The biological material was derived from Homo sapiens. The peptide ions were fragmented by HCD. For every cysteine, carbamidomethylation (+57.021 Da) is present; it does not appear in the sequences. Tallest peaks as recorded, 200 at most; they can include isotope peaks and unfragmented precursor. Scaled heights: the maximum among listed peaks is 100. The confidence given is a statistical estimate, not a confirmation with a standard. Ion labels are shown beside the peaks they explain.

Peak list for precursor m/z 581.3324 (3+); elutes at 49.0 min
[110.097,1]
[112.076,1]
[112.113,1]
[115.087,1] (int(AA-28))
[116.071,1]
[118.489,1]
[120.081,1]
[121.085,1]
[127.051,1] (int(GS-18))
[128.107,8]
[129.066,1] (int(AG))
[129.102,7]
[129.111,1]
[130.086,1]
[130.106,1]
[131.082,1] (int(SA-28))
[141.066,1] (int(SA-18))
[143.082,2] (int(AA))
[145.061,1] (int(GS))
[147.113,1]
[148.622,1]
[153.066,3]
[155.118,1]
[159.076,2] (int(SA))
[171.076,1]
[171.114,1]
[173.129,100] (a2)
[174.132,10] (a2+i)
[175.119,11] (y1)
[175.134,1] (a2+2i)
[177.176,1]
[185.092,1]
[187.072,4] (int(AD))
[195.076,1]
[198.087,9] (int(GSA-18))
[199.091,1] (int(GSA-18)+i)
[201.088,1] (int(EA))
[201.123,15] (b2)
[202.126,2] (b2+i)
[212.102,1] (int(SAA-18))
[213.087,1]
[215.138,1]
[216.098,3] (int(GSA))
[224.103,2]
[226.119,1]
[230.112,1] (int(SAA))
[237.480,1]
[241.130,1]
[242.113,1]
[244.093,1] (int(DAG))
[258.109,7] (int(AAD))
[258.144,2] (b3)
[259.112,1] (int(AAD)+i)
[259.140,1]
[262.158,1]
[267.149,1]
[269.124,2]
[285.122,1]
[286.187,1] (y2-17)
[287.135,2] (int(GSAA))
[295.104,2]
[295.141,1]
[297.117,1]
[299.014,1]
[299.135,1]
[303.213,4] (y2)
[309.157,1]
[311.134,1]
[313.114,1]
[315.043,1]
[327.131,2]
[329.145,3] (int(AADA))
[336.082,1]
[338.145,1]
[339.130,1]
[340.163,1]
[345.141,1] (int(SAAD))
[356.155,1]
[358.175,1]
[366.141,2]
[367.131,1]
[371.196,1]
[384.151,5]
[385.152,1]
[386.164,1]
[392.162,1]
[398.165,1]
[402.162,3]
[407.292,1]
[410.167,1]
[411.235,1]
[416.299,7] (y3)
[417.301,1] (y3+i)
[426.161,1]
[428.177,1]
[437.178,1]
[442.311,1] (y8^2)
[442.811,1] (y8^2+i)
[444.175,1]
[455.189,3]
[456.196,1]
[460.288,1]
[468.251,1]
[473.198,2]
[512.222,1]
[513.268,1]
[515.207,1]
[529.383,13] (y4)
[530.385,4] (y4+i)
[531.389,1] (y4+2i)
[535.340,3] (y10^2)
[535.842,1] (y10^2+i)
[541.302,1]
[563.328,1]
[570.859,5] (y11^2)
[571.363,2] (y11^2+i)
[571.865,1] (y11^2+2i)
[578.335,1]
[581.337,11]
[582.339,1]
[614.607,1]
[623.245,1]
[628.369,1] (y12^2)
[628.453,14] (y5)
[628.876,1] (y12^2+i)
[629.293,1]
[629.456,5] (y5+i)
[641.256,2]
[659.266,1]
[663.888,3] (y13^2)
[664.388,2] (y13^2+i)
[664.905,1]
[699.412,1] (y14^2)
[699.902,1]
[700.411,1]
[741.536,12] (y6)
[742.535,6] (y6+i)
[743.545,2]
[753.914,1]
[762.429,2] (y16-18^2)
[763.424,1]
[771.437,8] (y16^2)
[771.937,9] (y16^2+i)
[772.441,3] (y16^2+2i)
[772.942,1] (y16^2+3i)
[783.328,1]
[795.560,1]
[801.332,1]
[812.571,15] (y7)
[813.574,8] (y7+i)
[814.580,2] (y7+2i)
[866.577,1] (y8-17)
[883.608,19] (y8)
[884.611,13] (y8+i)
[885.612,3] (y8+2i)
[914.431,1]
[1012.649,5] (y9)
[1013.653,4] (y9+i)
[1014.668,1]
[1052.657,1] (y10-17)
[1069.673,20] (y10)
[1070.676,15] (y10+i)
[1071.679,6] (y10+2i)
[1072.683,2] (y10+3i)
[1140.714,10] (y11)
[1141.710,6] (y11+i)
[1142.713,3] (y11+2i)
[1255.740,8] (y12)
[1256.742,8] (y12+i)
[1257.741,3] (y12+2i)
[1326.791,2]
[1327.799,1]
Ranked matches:
1. TVGSAADAGEAALVLLKR	0.99
Error: +1.1 ppm; Intensity explained: 81%; Order not shown by the fragments: T1-V2